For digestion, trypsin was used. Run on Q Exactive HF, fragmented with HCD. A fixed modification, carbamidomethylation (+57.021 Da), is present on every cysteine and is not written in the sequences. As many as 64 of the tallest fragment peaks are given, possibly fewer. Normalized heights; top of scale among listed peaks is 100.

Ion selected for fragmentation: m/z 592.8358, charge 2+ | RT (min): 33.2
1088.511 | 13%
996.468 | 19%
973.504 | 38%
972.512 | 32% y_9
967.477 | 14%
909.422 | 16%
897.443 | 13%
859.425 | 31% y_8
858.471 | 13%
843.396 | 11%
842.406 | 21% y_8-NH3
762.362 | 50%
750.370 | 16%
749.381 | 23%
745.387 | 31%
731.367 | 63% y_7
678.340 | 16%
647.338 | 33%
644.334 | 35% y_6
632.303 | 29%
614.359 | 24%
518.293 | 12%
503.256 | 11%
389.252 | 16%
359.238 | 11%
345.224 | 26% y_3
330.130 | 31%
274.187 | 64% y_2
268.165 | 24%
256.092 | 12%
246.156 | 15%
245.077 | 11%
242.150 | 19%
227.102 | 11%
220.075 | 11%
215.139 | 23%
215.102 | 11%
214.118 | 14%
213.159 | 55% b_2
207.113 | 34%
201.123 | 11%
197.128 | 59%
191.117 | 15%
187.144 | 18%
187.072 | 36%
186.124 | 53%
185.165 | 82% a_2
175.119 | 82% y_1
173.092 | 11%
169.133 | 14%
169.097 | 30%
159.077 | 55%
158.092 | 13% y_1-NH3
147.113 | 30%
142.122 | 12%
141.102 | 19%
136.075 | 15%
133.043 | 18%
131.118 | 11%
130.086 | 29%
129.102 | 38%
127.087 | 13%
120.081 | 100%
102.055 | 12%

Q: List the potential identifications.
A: IVIQSPSDAVR (0.99)

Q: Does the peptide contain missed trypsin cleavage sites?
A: No site was missed.

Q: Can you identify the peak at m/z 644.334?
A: The identity of the m/z 644.334 peak is y_6: the last 6 residues (PSDAVR), charge 1+.